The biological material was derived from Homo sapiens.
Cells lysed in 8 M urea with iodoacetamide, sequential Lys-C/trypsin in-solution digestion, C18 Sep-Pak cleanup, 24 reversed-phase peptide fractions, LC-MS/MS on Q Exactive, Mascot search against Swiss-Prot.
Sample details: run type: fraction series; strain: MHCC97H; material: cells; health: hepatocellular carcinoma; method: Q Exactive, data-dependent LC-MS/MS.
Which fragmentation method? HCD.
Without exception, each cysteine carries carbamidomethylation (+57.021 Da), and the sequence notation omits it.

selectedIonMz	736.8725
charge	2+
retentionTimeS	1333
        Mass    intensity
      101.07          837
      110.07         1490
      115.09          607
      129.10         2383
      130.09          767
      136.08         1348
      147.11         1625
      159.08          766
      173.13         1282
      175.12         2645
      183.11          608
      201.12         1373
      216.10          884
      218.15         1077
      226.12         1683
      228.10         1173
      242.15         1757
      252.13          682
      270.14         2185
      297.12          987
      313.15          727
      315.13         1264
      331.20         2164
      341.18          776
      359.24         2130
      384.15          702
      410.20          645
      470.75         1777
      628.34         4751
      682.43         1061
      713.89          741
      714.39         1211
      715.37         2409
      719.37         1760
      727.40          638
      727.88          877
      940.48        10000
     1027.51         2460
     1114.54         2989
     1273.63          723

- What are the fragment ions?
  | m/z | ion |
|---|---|
| 175.12 | y1 |
| 359.24 | y3 |
| 628.34 | y6 |
| 715.37 | y7 |
| 940.48 | y9 |
| 470.75 | y9++ |
| 1027.51 | y10 |
| 1114.54 | y11 |
| 201.12 | b2 |
| 183.11 | b2-H2O |
| 270.14 | b3-H2O |
| 341.18 | b4-H2O |
| 173.13 | a2 |
| 159.08 | internal SA |
| 216.10 | internal QS |
| 226.12 | internal PQ |
| 313.15 | internal SPQ |
| 410.20 | internal PQSP |
| 101.07 | Imm-Q |

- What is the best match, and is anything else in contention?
  - ISSASSPQSPGDALR	99%

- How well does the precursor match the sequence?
  Calculation gives m/z 736.8706, hence an error of +2.6 ppm.

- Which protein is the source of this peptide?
  Zinc finger RNA-binding protein (ZFR, Q96KR1), residues 955 to 969.

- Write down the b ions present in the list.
  b2.

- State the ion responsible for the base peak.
  You are looking at y9 at m/z 940.48, which corresponds to the last 9 residues (PQSPGDALR), charge 1+.